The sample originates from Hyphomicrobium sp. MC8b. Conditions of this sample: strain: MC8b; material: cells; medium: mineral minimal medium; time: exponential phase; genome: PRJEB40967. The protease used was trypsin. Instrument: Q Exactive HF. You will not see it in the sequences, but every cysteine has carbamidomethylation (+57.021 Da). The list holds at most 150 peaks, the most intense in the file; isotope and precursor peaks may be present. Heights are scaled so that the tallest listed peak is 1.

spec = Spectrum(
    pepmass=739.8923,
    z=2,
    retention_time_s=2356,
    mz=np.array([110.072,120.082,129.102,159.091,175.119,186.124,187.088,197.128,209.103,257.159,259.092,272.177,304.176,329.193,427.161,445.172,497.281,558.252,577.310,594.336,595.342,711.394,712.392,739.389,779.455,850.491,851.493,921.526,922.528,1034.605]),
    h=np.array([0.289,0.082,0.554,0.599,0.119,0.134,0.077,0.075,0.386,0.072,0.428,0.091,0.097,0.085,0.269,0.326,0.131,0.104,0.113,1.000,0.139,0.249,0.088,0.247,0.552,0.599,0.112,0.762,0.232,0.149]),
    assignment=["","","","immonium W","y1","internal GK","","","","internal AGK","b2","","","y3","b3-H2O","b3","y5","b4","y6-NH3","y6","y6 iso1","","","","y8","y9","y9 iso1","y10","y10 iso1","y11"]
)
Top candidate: EEWLAAGKPPAPGR (prob. 0.99)
Modified residues: none; Precursor mass error: +1.5 ppm; Bond coverage: 9 of 13; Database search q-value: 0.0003; From protein: Cobaltochelatase subunit CobT (HYPDE_39003, N0BH66); Protein positions: 462-475; Order not shown by the fragments: G7-K8, P10-A11, P12-G13